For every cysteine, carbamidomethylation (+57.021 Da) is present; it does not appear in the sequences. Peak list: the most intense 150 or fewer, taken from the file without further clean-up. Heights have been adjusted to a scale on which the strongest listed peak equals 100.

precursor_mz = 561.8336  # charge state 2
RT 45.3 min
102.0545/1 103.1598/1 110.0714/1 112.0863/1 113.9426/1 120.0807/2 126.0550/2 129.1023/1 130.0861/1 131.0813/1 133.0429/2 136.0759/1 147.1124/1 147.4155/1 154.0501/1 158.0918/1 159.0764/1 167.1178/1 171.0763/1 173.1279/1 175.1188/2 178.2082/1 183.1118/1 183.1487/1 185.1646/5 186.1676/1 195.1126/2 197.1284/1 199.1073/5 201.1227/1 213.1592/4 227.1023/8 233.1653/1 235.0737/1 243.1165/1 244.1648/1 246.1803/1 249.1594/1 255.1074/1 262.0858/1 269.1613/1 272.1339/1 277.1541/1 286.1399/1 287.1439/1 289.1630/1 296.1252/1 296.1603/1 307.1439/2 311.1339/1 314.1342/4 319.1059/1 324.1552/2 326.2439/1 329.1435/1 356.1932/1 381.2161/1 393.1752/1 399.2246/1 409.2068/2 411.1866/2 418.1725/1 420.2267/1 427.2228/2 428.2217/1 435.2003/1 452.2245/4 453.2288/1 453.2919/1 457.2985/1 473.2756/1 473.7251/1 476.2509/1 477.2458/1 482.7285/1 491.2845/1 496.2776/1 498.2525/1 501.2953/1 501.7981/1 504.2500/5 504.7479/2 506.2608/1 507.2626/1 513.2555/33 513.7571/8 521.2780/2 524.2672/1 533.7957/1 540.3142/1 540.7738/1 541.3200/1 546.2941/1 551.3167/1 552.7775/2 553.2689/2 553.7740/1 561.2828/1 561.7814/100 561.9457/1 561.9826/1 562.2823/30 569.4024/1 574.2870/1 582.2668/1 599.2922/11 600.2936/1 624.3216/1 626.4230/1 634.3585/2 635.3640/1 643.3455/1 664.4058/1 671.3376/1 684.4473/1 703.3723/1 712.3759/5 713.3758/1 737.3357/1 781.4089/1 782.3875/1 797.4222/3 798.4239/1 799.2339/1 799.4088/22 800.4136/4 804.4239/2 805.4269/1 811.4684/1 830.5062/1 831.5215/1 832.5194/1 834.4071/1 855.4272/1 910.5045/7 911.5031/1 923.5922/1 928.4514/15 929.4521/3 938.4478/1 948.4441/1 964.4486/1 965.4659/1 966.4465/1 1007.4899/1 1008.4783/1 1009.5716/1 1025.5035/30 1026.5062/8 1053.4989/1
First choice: IVLYLTLCK (near certain)
Precursor error: +0.7 ppm
Share of listed intensity explained: 10%
Backbone bonds with an ion: 8 of 8
Precursor neutral mass: 1121.653 Da
Cleavage: one end was not made by the enzyme
Residues whose order the peaks leave open: none
Ions assigned:
| m/z | ion |
|---|---|
| 910.50 | y7 |
| 185.16 | a2 |
| 504.25 | y4-NH3 |
| 213.16 | b2 |
| 797.42 | y6 |
| 634.36 | y5 |
| 133.04 | C(cam) immonium |
| 307.14 | y2 |
| 521.28 | y4 |
| 911.50 | y7 isotope |
| 136.08 | Y immonium |
| 147.11 | y1 |
| 1009.57 | y8 |
| 129.10 | y1-H2O |
| 420.23 | y3 |
| 326.24 | b3 |
| 798.42 | y6 isotope |
| 130.09 | y1-NH3 |
| 635.36 | y5 isotope |
| 186.17 | a2 isotope |

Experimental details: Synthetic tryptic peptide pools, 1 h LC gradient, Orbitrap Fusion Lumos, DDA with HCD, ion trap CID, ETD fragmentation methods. Experimental condition: run type: standard; material: synthetic tryptic peptide pool. The fragments were produced by HCD. Origin: chemical peptide synthesis.